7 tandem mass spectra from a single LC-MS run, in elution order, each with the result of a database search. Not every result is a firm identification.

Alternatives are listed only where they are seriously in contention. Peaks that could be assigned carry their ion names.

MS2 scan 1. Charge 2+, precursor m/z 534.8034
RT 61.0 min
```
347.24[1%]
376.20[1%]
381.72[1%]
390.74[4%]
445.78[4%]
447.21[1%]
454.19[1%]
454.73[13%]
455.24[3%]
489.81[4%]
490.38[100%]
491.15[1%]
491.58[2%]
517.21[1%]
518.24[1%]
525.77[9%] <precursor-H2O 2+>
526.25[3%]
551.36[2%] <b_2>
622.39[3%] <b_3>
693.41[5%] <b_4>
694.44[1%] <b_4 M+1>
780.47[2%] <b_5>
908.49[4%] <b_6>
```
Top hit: [TMTpro]-FVAASQAA (prob. 0.90)

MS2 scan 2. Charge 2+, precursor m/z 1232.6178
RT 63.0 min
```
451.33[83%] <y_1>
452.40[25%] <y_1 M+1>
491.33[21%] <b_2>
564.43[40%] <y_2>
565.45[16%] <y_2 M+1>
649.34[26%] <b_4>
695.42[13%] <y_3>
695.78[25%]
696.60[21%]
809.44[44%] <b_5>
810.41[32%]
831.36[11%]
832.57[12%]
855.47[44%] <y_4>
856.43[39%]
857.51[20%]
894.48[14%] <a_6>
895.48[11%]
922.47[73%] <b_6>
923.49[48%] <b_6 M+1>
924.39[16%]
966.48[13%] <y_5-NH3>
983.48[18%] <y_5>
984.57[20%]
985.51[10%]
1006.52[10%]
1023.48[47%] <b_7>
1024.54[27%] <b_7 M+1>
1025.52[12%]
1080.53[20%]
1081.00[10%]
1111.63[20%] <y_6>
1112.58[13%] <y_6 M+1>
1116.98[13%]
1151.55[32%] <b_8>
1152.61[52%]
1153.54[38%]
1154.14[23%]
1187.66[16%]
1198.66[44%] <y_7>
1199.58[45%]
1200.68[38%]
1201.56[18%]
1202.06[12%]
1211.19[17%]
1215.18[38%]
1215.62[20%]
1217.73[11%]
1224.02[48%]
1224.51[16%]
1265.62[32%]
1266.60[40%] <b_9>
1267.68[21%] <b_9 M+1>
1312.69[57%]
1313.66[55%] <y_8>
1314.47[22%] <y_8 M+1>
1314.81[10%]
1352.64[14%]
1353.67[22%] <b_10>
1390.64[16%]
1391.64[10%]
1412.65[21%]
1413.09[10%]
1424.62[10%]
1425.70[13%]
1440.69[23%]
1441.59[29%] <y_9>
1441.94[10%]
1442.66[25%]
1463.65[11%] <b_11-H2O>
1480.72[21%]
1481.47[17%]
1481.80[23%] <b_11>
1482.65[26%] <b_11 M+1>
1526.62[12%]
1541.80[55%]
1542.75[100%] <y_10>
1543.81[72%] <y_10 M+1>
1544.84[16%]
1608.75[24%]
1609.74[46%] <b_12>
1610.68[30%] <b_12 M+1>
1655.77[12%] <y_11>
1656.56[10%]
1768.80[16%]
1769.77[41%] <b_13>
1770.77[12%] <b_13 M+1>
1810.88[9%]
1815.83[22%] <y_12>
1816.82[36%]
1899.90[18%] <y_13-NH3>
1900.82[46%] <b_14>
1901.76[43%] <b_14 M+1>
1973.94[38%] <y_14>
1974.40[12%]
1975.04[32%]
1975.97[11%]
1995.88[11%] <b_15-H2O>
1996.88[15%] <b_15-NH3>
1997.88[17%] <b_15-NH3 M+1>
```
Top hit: [TMTpro]-GEGTC[Carbamidomethyl]ITQN[Deamidated]SQQC[Carbamidomethyl]MLK[TMTpro] (prob. 0.40) or [TMTpro]-GEGTC[Carbamidomethyl]ITQNSQ[Deamidated]QC[Carbamidomethyl]MLK[TMTpro] (prob. 0.15) or [TMTpro]-GEGTC[Carbamidomethyl]ITQNSQQ[Deamidated]C[Carbamidomethyl]MLK[TMTpro] (prob. 0.15) or [TMTpro]-GEGTC[Carbamidomethyl]ITQ[Deamidated]NSQQC[Carbamidomethyl]MLK[TMTpro] (prob. 0.10)

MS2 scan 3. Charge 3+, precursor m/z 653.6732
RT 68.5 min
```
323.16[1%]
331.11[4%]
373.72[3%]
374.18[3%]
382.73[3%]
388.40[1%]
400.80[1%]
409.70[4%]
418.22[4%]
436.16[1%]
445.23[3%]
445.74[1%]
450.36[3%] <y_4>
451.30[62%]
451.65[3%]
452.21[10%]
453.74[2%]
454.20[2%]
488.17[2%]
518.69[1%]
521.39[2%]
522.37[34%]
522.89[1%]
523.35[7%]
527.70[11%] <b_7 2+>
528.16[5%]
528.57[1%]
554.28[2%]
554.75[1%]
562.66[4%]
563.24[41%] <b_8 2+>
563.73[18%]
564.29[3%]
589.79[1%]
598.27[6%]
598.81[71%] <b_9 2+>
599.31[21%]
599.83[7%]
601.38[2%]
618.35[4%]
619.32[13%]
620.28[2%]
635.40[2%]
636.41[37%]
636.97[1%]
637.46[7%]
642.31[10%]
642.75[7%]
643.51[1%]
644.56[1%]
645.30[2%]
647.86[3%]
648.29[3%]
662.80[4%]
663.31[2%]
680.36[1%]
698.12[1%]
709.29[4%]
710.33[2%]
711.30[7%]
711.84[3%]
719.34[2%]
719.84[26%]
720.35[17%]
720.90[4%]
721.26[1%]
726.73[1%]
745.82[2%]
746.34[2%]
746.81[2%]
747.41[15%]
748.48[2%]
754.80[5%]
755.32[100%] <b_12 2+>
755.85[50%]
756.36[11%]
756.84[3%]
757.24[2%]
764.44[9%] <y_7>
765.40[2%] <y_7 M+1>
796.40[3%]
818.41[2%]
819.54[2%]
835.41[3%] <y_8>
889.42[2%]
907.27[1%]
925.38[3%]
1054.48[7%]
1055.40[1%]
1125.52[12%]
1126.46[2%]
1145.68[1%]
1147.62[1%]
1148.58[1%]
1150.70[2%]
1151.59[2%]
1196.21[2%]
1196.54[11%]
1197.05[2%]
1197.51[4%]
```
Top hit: [TMTpro]-C[Carbamidomethyl]PLHAAVAADAQGVFQ (prob. 0.60)

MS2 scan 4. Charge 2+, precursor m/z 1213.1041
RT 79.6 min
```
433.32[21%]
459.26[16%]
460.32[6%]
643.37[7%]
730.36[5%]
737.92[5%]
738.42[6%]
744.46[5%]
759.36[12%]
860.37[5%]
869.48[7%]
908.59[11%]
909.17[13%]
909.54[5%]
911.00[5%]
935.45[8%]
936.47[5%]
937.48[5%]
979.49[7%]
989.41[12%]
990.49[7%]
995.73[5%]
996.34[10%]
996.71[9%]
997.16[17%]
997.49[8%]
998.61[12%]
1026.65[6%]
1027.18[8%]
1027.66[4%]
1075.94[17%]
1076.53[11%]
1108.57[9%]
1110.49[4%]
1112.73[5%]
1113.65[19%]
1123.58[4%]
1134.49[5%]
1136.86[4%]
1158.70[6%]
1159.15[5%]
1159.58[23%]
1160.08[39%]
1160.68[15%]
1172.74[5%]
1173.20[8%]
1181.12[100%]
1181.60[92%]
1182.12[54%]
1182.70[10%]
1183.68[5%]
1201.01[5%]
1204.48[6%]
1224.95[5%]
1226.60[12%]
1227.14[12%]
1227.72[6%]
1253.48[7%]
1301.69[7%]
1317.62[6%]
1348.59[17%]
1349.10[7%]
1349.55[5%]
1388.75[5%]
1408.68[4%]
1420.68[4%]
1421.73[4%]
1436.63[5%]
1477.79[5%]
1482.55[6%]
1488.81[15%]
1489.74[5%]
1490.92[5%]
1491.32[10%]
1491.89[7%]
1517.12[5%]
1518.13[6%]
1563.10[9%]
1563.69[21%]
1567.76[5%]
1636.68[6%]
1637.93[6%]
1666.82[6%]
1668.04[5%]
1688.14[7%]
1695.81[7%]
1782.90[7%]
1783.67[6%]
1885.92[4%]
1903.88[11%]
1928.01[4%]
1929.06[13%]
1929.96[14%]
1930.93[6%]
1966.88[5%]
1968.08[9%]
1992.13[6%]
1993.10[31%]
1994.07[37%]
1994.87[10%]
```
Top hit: unassigned

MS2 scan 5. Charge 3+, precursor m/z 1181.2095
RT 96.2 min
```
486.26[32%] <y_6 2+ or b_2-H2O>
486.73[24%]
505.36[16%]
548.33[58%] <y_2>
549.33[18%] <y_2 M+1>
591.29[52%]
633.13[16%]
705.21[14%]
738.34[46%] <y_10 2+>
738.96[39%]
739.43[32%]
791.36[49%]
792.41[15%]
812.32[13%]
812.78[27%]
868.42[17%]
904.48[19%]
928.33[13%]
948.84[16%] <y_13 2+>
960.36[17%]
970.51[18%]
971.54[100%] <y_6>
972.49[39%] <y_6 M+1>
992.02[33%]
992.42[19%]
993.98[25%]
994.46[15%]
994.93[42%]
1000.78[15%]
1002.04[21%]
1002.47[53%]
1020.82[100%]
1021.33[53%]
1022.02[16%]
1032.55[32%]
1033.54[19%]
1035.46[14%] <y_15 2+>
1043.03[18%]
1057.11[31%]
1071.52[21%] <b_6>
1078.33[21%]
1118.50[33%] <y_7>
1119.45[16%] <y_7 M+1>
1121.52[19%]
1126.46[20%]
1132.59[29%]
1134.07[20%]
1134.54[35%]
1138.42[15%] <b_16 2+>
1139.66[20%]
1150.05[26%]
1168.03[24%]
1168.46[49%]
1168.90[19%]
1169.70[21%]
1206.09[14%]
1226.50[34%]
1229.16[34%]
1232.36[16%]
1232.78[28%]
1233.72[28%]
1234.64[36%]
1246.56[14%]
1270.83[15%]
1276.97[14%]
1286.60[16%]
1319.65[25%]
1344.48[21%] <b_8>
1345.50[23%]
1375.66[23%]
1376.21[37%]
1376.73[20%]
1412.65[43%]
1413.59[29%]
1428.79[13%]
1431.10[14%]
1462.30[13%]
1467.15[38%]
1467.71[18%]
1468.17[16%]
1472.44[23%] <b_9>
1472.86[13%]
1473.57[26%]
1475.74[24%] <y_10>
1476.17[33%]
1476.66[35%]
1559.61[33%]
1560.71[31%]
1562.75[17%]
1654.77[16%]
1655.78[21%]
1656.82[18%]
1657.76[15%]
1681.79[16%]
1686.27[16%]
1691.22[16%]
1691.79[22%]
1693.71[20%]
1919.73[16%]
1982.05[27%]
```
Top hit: [TMTpro]-AQC[Carbamidomethyl]DEYC[Carbamidomethyl]IQGDNC[Carbamidomethyl]FPIM[Oxidation]FPPNDPK[TMTpro] at M+1 (prob. 0.30) or [TMTpro]-AQ[Deamidated]C[Carbamidomethyl]DEYC[Carbamidomethyl]IQGDNC[Carbamidomethyl]FPIM[Oxidation]FPPNDPK[TMTpro] (prob. 0.20) or [TMTpro]-AQC[Carbamidomethyl]DEYC[Carbamidomethyl]IQGDNC[Carbamidomethyl]FPIM[Oxidation]FPPN[Deamidated]DPK[TMTpro] (prob. 0.15) or [TMTpro]-AQC[Carbamidomethyl]DEYC[Carbamidomethyl]IQGDN[Deamidated]C[Carbamidomethyl]FPIM[Oxidation]FPPNDPK[TMTpro] (prob. 0.10)

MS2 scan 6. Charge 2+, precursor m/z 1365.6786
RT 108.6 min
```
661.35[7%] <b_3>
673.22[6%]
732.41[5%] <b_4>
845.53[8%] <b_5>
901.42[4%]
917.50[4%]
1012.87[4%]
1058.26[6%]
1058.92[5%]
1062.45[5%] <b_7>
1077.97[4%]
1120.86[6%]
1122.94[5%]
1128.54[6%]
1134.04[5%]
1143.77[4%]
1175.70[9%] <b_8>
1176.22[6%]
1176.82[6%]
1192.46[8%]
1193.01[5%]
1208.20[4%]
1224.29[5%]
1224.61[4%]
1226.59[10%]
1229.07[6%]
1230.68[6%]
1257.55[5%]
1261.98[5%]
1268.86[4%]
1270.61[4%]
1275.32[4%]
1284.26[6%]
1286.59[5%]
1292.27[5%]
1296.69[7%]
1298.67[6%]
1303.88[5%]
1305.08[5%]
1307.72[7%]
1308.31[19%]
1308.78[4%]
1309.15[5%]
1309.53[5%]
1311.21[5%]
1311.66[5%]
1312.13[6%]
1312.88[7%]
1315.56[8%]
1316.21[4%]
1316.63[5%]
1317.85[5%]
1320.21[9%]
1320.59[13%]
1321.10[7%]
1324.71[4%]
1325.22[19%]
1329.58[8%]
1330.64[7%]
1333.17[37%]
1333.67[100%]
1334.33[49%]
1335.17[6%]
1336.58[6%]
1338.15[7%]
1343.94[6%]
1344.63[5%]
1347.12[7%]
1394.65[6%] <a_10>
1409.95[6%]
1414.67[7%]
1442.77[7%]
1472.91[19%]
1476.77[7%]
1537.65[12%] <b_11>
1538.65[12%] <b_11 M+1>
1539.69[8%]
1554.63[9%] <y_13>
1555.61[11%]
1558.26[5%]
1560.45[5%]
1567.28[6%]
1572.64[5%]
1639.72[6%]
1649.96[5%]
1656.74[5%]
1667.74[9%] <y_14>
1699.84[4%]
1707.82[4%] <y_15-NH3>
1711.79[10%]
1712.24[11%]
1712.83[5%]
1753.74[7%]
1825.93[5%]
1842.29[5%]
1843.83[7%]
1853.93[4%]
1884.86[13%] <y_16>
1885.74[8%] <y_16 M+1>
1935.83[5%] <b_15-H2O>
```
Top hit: [TMTpro]-DLQAIC[Carbamidomethyl]GISC[Carbamidomethyl]DELSSM[Oxidation]VLELR at M+1 (prob. 0.70)

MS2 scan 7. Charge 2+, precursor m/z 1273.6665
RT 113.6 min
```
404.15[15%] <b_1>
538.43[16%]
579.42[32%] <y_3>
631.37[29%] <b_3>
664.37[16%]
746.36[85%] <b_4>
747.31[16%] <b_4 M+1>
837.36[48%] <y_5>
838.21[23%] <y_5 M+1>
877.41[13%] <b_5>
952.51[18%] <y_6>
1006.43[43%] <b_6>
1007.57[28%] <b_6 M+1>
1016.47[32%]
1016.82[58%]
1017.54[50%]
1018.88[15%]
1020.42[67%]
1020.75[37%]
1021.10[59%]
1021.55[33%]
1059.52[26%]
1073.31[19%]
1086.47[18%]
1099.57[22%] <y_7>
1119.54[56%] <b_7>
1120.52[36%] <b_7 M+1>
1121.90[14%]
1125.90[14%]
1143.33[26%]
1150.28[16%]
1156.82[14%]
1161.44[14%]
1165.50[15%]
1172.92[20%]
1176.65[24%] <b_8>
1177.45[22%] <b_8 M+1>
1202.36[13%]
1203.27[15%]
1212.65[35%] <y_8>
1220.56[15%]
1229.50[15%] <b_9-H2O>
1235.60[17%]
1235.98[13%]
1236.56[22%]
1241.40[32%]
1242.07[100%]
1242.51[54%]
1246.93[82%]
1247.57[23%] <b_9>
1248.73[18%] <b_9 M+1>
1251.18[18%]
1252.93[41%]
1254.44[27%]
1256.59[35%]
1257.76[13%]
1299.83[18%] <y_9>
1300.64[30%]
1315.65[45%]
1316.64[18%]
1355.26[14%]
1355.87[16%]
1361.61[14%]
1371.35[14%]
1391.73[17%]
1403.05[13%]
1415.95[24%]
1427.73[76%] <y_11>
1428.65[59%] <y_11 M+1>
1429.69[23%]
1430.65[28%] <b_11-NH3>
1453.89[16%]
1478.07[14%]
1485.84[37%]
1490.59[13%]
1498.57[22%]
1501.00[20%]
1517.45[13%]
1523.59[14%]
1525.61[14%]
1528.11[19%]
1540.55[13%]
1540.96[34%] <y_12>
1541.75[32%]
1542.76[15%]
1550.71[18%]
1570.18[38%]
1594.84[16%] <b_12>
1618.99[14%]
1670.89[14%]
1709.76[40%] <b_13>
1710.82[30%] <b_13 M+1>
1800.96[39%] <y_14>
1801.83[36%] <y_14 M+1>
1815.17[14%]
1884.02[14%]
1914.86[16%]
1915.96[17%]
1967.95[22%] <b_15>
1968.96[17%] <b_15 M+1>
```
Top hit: [TMTpro]-VLNN[Deamidated]MEIGASLFDEEGAK[TMTpro] (prob. 0.95)

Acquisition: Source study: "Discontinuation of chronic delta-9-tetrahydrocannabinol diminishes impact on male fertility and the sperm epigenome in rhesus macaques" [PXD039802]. Taxonomy: Macaca mulatta. Conditions of this sample: run type: fraction series; material: seminal fluid; mixed conditions: pre-THC, moderate THC, heavy THC and post-discontinuation samples plus pooled reference. Digestion was done with trypsin. The peptides were measured on Orbitrap Fusion. Fragment m/z values are accurate only to about 0.5.